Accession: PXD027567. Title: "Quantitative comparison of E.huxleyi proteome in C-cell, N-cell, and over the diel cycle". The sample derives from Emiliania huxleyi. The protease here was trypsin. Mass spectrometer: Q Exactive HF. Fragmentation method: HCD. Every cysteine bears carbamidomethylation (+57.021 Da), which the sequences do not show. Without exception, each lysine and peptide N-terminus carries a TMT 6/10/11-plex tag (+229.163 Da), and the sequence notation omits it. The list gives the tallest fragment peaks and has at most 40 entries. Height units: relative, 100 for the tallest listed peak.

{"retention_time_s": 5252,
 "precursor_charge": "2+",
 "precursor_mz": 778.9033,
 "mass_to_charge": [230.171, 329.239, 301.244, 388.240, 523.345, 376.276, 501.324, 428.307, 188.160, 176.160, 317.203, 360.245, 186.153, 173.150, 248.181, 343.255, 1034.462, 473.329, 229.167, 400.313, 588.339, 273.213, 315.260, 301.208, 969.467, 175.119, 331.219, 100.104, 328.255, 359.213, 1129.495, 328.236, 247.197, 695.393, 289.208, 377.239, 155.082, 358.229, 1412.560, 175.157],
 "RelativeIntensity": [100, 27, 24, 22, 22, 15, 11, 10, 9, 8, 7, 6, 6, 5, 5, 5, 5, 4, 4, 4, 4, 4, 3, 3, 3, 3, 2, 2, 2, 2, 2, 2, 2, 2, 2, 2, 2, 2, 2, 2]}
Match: VVCGGCGDFK, 0.99
Formula: C61[13C]8H111N15[15N]2O19S2 | Error: +1.8 ppm | Explained intensity: 63% | Bond coverage: 6 of 9 | Protein's organism: Emiliania huxleyi
Peak labels: whole tag at 230.171 | a1 at 301.244 | b1 at 329.239 | y1 at 376.276 | a2 at 400.313 | b2 at 428.307 | y2 at 523.345 | b3 at 588.339 | y4 at 695.393 | y7 at 969.467 | b8 at 1034.462 | y8 at 1129.495